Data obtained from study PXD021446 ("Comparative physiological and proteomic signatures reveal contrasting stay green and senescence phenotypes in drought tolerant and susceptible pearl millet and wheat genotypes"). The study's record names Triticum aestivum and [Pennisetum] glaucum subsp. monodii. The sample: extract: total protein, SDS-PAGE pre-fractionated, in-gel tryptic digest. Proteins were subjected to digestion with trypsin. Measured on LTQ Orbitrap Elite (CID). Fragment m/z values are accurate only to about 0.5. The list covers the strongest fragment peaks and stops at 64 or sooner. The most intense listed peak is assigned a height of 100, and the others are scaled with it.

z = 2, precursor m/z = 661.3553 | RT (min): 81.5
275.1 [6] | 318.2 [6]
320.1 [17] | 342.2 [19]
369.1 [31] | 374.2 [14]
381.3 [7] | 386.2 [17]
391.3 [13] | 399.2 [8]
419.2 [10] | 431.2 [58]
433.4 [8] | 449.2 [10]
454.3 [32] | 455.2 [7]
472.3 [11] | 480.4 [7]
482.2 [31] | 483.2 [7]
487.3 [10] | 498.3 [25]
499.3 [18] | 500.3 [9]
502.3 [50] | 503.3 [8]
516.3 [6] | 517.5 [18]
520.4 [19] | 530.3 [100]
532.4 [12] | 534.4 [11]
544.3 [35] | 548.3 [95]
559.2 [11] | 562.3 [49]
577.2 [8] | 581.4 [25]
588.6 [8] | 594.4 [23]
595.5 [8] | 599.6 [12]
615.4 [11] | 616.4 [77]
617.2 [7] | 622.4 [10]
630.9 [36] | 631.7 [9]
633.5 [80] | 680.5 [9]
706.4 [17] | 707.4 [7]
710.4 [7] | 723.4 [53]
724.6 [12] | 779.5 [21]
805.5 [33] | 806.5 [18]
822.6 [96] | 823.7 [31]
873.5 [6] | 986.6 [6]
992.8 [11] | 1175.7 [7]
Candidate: EAEGIVEYLK[Carbamyl]K [good]
Monoisotopic mass: 1320.6925 Da
Explained intensity: 31%
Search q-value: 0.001
Precursor neutral mass: 1320.696 Da
Residues whose order the peaks leave open: E1-E3, G4-I5, K10-K11
Explained peaks:
y2: 318.2
b4-H2O: 369.1
y3: 431.2
a5: 472.3
b5-H2O: 482.2
b5-H2O 13C: 483.2
b6-H2O: 581.4
y4: 594.4
y4 13C: 595.5
y5-NH3: 706.4
y5-NH3 13C: 707.4
b7-H2O: 710.4
y5: 723.4
y5 13C: 724.6
y6: 822.6
y6 13C: 823.7
b8-H2O: 873.5
b9-H2O: 986.6
y8: 992.8